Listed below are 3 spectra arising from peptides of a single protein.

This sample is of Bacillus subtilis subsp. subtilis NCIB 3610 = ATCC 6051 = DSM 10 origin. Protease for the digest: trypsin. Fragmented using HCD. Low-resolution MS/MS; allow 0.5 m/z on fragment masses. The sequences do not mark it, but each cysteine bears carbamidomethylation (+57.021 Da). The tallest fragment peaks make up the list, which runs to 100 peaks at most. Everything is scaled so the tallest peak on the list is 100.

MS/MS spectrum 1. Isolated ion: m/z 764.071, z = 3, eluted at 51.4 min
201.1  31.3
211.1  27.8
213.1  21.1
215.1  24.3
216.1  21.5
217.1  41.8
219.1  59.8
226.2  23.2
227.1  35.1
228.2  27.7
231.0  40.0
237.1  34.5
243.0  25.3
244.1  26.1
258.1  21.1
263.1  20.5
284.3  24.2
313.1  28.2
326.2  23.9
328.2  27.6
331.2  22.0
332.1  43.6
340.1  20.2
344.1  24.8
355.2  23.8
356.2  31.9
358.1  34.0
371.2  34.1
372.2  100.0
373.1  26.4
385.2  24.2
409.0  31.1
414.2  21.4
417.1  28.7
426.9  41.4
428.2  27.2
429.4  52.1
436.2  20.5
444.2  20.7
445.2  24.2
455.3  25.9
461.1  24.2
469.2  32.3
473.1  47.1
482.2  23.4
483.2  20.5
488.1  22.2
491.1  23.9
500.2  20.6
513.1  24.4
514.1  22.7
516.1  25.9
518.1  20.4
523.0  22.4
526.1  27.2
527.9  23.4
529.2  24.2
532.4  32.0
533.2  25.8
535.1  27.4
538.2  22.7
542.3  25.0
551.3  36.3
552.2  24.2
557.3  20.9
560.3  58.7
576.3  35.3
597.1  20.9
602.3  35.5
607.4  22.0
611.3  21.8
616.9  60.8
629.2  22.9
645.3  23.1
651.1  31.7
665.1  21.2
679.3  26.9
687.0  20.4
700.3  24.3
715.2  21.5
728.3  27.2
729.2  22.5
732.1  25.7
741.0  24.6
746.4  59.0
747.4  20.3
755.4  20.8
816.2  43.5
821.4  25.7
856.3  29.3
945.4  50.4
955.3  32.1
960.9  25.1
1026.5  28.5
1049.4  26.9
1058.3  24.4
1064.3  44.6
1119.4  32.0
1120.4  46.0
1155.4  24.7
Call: TYGNRPTVTELLETIETPQK [98%]
Marked peaks: y3 (372.2); y4 (473.1); y5 (602.3); y6 (715.2); y6++ (358.1); y7 (816.2); y8 (945.4); y9 (1058.3); y11++ (651.1); b4 (436.2); b8++ (445.2); b10 (1119.4); b10++ (560.3); b11++ (616.9); y2-NH3 (258.1); y3-NH3 (355.2); a2 or y4++ (237.1); y3 isotope (373.1)

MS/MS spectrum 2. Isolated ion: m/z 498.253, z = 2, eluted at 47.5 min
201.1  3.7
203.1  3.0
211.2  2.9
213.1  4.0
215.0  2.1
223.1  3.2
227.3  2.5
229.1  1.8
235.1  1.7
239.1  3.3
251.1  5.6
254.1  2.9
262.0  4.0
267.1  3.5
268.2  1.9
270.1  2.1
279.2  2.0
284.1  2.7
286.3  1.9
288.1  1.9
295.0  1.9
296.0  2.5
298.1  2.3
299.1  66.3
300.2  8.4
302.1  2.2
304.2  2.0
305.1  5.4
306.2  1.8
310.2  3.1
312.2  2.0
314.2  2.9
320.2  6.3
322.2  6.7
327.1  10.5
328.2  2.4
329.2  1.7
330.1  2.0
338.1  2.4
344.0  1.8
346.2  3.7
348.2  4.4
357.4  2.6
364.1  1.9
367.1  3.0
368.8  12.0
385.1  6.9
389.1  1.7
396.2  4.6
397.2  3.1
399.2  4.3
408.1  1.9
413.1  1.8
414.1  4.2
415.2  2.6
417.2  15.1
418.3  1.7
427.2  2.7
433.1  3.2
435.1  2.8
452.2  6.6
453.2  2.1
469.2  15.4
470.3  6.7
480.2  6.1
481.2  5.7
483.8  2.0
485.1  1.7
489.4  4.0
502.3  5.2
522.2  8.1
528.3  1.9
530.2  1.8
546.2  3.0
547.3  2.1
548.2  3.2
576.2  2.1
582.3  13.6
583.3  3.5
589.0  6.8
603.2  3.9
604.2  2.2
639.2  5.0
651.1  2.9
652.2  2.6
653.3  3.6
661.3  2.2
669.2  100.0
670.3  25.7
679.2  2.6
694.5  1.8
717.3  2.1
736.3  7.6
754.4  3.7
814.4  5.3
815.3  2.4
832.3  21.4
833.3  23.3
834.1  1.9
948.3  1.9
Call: YYSLFFR [99%]
Marked peaks: y2 (322.2); y3 (469.2); y4 (582.3); y5 (669.2); y6 (832.3); b2 (327.1); b3 (414.1); y2-NH3 (305.1); y3-NH3 (452.2); y6-H2O (814.4); a2 (299.1); y3-NH3 isotope (453.2); y3 isotope (470.3); y4 isotope (583.3); y5 isotope (670.3)

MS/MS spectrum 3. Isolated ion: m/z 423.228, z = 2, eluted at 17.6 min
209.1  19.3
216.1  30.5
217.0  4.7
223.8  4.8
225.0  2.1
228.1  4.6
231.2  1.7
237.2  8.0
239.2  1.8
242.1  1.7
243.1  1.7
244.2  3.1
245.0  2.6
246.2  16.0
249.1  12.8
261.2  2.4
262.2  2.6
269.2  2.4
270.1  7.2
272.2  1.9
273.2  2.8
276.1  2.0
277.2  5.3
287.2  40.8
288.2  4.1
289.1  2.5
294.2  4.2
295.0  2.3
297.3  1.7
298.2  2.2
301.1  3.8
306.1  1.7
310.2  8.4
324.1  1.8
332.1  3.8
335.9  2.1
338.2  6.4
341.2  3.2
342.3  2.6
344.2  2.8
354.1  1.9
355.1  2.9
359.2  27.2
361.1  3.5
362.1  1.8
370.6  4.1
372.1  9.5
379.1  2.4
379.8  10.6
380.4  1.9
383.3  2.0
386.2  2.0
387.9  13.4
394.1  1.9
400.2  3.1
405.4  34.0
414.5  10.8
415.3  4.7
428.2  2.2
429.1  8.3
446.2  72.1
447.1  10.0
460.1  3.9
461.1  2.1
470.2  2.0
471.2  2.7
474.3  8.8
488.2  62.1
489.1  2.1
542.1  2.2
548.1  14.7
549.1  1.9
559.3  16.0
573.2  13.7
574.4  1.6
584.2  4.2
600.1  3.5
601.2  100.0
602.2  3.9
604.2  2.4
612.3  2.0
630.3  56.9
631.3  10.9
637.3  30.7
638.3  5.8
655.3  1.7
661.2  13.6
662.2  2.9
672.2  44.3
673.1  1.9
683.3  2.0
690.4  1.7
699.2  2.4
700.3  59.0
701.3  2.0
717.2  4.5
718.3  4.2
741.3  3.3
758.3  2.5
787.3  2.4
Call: SQAIPSSR [99%]
Marked peaks: y2 (262.2); y4 (446.2); y5 (559.3); y6 (630.3); y7++ (379.8); b2 (216.1); b3 (287.2); b4 (400.2); y3-NH3 (332.1); y4-H2O (428.2); y4-NH3 (429.1); b3-H2O (269.2); b3-NH3 (270.1); precursor-H2O++ (414.5); y4 isotope (447.1); y6 isotope (631.3)

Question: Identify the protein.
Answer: Response regulator aspartate phosphatase H (rapH, Q59HN8).

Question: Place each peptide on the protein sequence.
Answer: SQAIPSSR (2-9), TYGNRPTVTELLETIETPQK (72-91), YYSLFFR (99-105).

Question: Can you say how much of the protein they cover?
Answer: Of the 376 residues in the protein, the peptides cover 35, or 9%.